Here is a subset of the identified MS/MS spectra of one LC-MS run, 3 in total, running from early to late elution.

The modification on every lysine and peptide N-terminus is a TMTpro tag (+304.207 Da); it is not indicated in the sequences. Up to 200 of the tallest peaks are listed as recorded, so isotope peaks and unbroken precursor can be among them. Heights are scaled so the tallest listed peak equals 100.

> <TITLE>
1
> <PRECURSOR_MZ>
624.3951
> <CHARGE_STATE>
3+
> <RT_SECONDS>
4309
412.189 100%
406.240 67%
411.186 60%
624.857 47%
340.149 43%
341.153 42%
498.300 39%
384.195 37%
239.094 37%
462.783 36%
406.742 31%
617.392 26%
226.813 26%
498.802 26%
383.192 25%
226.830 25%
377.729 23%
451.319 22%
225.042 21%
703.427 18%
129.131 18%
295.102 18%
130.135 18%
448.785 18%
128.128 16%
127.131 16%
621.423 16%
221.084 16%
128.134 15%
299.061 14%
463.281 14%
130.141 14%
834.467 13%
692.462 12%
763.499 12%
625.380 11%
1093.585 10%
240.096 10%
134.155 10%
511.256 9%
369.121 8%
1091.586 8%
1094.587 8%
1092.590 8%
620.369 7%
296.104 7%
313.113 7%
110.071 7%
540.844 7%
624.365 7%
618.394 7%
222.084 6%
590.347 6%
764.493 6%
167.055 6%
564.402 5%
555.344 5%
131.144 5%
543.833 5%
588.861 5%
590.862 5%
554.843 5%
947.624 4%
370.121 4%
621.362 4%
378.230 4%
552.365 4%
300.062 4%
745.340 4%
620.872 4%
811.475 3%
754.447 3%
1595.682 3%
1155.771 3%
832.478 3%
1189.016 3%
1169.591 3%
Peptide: AIQHGLAIAAGIK (prob. 99%)
Cleavages seen: 10 of 12
Ions assigned: 110.071 [imm. H] | 127.131 [reporter] | 128.128 [reporter] | 128.134 [reporter] | 129.131 [reporter] | 130.135 [reporter] | 130.141 [reporter] | 131.144 [reporter] | 134.155 [reporter] | 377.729 [b4^2] | 378.230 [b4^2 iso1] | 406.240 [b5^2] | 406.742 [b5^2 iso1] | 451.319 [y1] | 462.783 [b6^2] | 463.281 [b6^2 iso1] | 498.300 [b7^2] | 498.802 [b7^2 iso1] | 554.843 [b8^2] | 555.344 [b8^2 iso1] | 564.402 [y2] | 617.392 [b3] | 618.394 [b3 iso1] | 621.423 [y3] | 692.462 [y4] | 754.447 [b4] | 763.499 [y5] | 811.475 [b5] | 947.624 [y7]

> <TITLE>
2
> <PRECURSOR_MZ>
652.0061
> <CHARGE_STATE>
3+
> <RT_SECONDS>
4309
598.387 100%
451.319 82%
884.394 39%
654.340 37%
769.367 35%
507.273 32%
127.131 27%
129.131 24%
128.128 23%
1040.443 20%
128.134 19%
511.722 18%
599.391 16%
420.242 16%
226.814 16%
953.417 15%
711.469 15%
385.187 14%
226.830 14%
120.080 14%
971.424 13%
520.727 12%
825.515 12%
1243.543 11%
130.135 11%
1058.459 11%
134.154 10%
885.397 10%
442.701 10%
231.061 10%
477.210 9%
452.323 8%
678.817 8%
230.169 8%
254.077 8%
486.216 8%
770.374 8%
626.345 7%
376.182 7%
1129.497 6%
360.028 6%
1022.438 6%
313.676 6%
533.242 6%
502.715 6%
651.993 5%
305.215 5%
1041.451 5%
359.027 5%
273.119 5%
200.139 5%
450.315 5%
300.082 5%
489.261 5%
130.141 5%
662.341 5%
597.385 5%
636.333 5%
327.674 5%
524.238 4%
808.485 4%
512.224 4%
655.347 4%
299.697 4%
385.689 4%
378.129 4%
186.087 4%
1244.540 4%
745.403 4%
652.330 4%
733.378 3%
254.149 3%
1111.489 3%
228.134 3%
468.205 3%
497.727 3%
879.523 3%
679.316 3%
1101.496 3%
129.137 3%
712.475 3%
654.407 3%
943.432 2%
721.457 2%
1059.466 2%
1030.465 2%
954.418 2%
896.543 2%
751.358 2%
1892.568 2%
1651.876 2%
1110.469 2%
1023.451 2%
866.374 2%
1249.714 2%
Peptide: DSFDDSSANLFK (prob. 99%)
Cleavages seen: 11 of 11
Ions assigned: 120.080 [imm. F] | 127.131 [reporter] | 128.128 [reporter] | 128.134 [reporter] | 129.131 [reporter] | 129.137 [reporter] | 130.135 [reporter] | 130.141 [reporter] | 134.154 [reporter] | 186.087 [int. AN] | 200.139 [int. NL-28] | 228.134 [int. NL] | 231.061 [int. DD] | 273.119 [int. SAN] | 299.697 [y2^2] | 305.215 [tag ion] | 378.129 [int. FDD] | 420.242 [b1] | 451.319 [y1] | 452.323 [y1 iso1] | 489.261 [b2-18] | 507.273 [b2] | 598.387 [y2] | 599.391 [y2 iso1] | 626.345 [a3] | 636.333 [b3-18] | 654.340 [b3] | 655.347 [b3 iso1] | 711.469 [y3] | 712.475 [y3 iso1] | 751.358 [b4-18] | 769.367 [b4] | 770.374 [b4 iso1] | 808.485 [y4-17] | 825.515 [y4] | 879.523 [y5-17] | 884.394 [b5] | 885.397 [b5 iso1] | 896.543 [y5] | 943.432 [a6] | 953.417 [b6-18] | 954.418 [b6-18 iso1] | 971.424 [b6] | 1030.465 [a7] | 1040.443 [b7-18] | 1041.451 [b7-18 iso1] | 1058.459 [b7] | 1059.466 [b7 iso1] | 1101.496 [a8] | 1111.489 [b8-18] | 1129.497 [b8] | 1243.543 [b9] | 1244.540 [b9 iso1]

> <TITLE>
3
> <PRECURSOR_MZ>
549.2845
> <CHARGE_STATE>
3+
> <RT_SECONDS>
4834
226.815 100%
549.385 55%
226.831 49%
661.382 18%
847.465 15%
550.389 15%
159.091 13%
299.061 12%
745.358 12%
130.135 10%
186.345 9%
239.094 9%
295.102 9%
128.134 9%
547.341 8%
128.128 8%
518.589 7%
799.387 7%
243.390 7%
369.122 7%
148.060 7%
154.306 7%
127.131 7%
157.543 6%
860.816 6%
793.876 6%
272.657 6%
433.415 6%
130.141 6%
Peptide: LENWPPASIADE (prob. 90%)
Cleavages seen: 4 of 11
Ions assigned: 127.131 [reporter] | 128.128 [reporter] | 128.134 [reporter] | 130.135 [reporter] | 130.141 [reporter] | 148.060 [y1] | 159.091 [imm. W] | 547.341 [b2] | 661.382 [b3] | 799.387 [y8] | 847.465 [b4]

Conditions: The digestion used trypsin. The data come from Orbitrap Fusion Lumos.